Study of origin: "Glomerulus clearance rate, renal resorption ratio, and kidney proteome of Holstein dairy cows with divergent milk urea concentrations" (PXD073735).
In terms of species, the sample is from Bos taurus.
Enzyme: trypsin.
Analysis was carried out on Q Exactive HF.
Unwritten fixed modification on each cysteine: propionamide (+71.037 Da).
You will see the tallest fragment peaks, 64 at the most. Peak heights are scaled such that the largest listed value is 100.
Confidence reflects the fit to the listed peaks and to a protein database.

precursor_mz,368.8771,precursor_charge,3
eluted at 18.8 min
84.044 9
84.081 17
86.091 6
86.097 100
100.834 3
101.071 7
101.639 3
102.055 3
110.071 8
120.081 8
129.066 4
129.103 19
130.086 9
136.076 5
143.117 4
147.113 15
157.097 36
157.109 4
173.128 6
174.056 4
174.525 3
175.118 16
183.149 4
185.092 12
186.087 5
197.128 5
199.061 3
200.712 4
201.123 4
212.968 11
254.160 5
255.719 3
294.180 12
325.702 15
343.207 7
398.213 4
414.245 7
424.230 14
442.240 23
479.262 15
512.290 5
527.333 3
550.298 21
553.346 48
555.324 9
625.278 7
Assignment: RPSTLAGQFK - secure, 99%
Mods: none
Molecular formula: C49H81N15O14
Share of listed intensity explained: 65%
Bond coverage: 6 of 9
Taxon: Bos taurus
Observed mass: 1103.609 Da
Fragment matches: {"Imm-L/I": 86.097, "PS-CO internal": 157.097, "b(4)": 442.240, "y(5)": 550.298, "y(1)-H2O": 129.103, "Imm-K-NH3": 84.081, "y(4)": 479.262, "y(1)": 147.113, "b(4)-H2O": 424.230, "PS internal": 185.092, "y(2)": 294.180, "Imm-Q-NH3": 84.044, "b(5)": 555.324, "y(1)-NH3": 130.086, "Imm-F": 120.081, "a(4)": 414.245, "Imm-Q": 101.071, "GQ internal": 186.087, "b(2)": 254.160, "AG internal": 129.066, "a(5)": 527.333}